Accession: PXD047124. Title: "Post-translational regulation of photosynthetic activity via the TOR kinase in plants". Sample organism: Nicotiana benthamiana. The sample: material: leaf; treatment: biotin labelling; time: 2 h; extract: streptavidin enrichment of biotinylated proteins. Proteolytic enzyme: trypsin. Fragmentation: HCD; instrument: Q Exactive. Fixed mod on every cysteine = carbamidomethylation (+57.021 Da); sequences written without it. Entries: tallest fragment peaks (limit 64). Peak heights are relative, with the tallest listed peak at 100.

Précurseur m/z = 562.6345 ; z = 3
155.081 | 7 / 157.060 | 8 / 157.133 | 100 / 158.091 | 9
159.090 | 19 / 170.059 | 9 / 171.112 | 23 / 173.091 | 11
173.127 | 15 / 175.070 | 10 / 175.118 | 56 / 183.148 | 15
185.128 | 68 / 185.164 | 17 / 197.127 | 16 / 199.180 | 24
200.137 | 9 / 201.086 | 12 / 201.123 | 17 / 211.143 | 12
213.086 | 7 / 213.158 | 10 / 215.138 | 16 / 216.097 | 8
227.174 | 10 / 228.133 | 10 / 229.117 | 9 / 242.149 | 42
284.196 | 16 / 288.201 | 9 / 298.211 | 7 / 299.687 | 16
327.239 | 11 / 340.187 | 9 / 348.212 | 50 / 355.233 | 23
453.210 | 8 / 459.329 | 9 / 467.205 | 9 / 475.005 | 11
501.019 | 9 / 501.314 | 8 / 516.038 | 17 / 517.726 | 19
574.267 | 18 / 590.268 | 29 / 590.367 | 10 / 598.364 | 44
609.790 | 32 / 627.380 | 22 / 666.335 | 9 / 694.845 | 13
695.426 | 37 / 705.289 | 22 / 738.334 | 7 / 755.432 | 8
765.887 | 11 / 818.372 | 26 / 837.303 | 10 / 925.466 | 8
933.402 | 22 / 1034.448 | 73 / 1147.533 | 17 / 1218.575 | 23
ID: ALLGIAITDIDHYDR
Chance of being right: 99%
Mods: none; Elemental formula: C75H120N20O24; Mass error: +1.9 ppm; Intensity explained: 62%; Backbone bonds with an ion: 12 of 14; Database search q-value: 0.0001; Order not fixed by the main ion series: A1-L2, Y13-D14
Assignments: 175.118 = y1 | 453.210 = y3 | 590.268 = y4 | 705.289 = y5 | 818.372 = y6 | 933.402 = y7 | 467.205 = y7²⁺ | 1034.448 = y8 | 517.726 = y8²⁺ | 1147.533 = y9 | 574.267 = y9²⁺ | 1218.575 = y10 | 609.790 = y10²⁺ | 666.335 = y11²⁺ | 694.845 = y12²⁺ | 185.128 = b2 | 298.211 = b3 | 355.233 = b4 | 158.091 = y1-NH3 | 157.133 = a2 | 327.239 = a4 | 171.112 = LG internal | 197.127 = IT-H2O internal | 199.180 = LL-CO internal | 201.123 = DI-CO internal | 215.138 = IT internal | 227.174 = LL internal | 229.117 = DI internal | 242.149 = GIA internal | 284.196 = LLG internal